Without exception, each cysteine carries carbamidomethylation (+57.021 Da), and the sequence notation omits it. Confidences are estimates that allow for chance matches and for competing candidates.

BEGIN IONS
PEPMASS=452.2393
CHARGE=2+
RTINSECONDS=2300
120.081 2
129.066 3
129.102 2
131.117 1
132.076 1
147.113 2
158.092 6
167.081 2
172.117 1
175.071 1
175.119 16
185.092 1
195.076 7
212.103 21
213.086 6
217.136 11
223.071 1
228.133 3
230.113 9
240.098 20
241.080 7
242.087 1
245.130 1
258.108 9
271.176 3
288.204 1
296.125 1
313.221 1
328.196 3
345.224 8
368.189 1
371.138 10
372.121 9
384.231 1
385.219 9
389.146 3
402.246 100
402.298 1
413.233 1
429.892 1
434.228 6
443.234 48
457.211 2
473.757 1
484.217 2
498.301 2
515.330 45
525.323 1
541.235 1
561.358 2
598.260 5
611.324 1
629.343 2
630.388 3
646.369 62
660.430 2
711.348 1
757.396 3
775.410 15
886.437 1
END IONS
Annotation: 158.092 = y1-NH3 | 175.119 = y1 | 217.136 = int(MI-CO) | 228.133 = int(IGG) | 230.113 = a2 | 240.098 = b2-H2O | 241.080 = b2-NH3 | 245.130 = int(MI) | 258.108 = b2 | 271.176 = y2-NH3 | 288.204 = y2 | 328.196 = y3-NH3 | 345.224 = y3 | 371.138 = b3-H2O | 372.121 = b3-NH3 | 385.219 = y4-NH3 | 389.146 = b3 | 402.246 = y4 | 443.234 = parent-H2O(2+) | 484.217 = b4-H2O | 498.301 = y5-NH3 | 515.330 = y5 | 598.260 = b6-H2O | 629.343 = y6-NH3 | 646.369 = y6 | 711.348 = b7-H2O | 757.396 = y7-H2O | 775.410 = y7
Peptide candidates:
- QEMIGGLR, probability 99%
Modifications: none
Mass error: -0.4 ppm
Cleavages seen: 7 of 7
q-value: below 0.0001
From protein: Complement C3 (C3, P01024)
Neutral mass: 902.464 Da

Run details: Species of origin: Homo sapiens. Sample details: material: L-PRF conditioned medium; extract: conditioned medium, 3 kDa ultrafiltration. enzyme=trypsin. Note that the data were acquired on LTQ Orbitrap Elite with HCD fragmentation.